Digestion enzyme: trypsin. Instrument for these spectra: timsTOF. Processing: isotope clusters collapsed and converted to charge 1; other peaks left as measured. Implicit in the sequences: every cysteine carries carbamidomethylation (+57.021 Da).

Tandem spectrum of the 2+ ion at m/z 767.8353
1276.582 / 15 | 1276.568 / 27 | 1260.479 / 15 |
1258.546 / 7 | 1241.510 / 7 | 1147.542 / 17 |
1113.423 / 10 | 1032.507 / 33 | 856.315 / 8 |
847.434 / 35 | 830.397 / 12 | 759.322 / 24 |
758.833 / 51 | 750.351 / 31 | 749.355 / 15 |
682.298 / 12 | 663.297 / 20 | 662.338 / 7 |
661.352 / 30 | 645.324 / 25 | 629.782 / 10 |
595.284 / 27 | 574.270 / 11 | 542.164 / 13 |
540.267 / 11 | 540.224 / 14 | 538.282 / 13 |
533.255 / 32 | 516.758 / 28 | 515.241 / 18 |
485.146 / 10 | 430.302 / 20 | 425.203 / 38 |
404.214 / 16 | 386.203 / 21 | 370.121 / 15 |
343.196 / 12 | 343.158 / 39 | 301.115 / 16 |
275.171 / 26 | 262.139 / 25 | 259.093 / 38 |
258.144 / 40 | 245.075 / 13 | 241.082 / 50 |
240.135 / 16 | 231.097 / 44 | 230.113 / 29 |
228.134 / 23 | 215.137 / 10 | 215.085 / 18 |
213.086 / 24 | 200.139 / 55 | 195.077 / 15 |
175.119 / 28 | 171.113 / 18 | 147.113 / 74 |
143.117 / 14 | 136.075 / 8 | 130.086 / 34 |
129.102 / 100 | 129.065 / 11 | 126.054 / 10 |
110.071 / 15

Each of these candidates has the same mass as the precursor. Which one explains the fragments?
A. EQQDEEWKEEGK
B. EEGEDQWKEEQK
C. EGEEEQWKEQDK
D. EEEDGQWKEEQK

D. Matched b and y ion counts: 1 for A, 9 for B, 2 for C and 12 for D.

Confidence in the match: 99%
Identified fragments:
* 129.102 = y1-18
* 130.086 = y1-17
* 147.113 = y1
* 231.097 = a2
* 241.082 = b2-18
* 245.075 = internal ED
* 258.144 = y2-17
* 259.093 = b2
* 275.171 = y2
* 301.115 = internal DGQ
* 370.121 = b3-18
* 386.203 = y3-18
* 404.214 = y3
* 485.146 = b4-18
* 515.241 = y4-18
* 516.758 = y8(2+)
* 533.255 = y4
* 542.164 = b5-18
* 574.270 = y9(2+)
* 629.782 = y10-18(2+)
* 661.352 = y5
* 758.833 = parent-18(2+)
* 759.322 = parent-17(2+)
* 830.397 = y6-17
* 847.434 = y6
* 856.315 = b7-18
* 1032.507 = y8
* 1147.542 = y9
* 1276.582 = y10